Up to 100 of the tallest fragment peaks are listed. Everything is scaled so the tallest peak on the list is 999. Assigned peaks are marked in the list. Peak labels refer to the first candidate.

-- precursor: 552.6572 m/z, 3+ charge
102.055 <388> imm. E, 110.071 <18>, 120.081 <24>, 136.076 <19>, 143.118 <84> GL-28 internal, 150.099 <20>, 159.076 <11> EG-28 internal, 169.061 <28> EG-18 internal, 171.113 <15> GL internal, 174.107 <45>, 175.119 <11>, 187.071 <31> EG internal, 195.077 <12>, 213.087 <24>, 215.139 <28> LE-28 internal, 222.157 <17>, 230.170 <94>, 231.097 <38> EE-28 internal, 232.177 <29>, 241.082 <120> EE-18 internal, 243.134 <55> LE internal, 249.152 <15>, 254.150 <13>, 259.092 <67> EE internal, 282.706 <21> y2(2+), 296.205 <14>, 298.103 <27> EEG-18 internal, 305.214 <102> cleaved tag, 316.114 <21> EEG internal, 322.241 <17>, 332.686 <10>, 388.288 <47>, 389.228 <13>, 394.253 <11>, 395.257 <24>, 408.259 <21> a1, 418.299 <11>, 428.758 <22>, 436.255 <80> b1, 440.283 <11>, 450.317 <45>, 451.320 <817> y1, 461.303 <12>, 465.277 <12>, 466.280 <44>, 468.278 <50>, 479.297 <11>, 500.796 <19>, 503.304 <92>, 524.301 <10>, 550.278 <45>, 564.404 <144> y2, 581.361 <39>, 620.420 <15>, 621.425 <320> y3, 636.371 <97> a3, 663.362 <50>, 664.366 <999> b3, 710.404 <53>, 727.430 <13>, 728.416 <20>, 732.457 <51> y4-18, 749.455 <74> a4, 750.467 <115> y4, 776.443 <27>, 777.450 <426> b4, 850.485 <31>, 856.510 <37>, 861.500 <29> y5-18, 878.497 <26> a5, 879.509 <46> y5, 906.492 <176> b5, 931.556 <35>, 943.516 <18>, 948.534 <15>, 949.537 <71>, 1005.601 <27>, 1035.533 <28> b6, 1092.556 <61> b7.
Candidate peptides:
- (tmtpro)-MDLLEEGLK(tmtpro)	99%
Mods: a TMTpro tag on the N-terminus and a TMTpro tag on K9
Theoretical neutral mass: 1654.9461 Da
Intensity explained: 78%
Cleavages seen: 7 of 8
Observed mass: 1654.950 Da
Specificity: one end was not made by the enzyme

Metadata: Sample species: Mus musculus. Recorded for this sample: material: hematopoietic progenitor cells; extract: total proteome; mixed genotypes: Csnk1a1 wild type, heterozygous floxed, haploinsufficient, E98V mutant; fraction: 28. Digested with trypsin. Tandem mass spectra were obtained on Orbitrap Exploris 480 by means of HCD fragmentation.